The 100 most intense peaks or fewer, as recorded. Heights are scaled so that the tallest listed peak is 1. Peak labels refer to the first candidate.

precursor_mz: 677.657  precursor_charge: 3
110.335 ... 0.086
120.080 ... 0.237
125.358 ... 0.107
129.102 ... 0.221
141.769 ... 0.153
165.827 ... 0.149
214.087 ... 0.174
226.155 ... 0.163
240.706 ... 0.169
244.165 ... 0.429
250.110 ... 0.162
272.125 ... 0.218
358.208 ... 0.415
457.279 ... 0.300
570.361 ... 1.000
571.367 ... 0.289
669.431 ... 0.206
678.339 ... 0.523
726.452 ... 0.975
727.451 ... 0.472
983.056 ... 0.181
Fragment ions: y2 at 244.165, y3 at 358.208, y4 at 457.279, y5 at 570.361, y6 at 669.431, y7 at 726.452, b3 at 272.125, y1-H2O at 129.102, y2-H2O at 226.155, imm F at 120.080, y5 isotope at 571.367, y7 isotope at 727.451
First choice: DGVFM(ox)YFEDNAGVIVNPK (probable)
Mods: oxidation on M5
Elemental formula: C92H135N21O29S
Monoisotopic mass: 2029.9455 Da
Cleavages seen: 7 of 17
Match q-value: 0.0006

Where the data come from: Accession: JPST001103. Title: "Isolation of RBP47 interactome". Source organism: Arabidopsis thaliana. Conditions of this sample: material: leaf; extract: anti-GFP immunoprecipitate, on-bead tryptic digest. Proteins were cut into peptides with trypsin. The instrument was LTQ Orbitrap.